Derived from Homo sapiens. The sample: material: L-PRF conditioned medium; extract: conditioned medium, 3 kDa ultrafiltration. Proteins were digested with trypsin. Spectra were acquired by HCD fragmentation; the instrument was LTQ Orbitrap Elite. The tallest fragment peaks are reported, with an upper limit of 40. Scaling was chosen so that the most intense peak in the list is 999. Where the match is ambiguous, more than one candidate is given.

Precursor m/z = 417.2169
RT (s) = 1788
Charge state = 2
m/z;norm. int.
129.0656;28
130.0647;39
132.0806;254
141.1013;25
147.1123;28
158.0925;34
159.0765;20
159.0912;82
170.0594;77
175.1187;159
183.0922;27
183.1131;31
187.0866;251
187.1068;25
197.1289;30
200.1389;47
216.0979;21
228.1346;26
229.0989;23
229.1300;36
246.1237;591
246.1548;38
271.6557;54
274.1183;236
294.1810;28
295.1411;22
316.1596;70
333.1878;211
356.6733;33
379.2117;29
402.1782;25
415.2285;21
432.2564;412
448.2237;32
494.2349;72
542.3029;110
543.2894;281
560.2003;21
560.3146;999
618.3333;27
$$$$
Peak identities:
158.0925 y1-NH3
159.0765 SA internal
159.0912 Imm-W
175.1187 y1
187.1068 VS internal
200.1389 QV-CO internal
228.1346 QV internal
229.1300 y2-NH3
246.1237 a2
246.1548 y2
271.6557 y5-H2O^2+
274.1183 b2
316.1596 y3-NH3
333.1878 y3
402.1782 b3
415.2285 y4-NH3
432.2564 y4
542.3029 y5-H2O
543.2894 y5-NH3
560.3146 y5
Peptide call: SWQVSAR (confidence 0.99)
Modified residues: none | Molecular formula: C36H56N12O11 | Precursor mass error: +0.1 ppm | Matched intensity: 76% | Precursor neutral mass: 832.419 Da | Specificity: one end was not made by the enzyme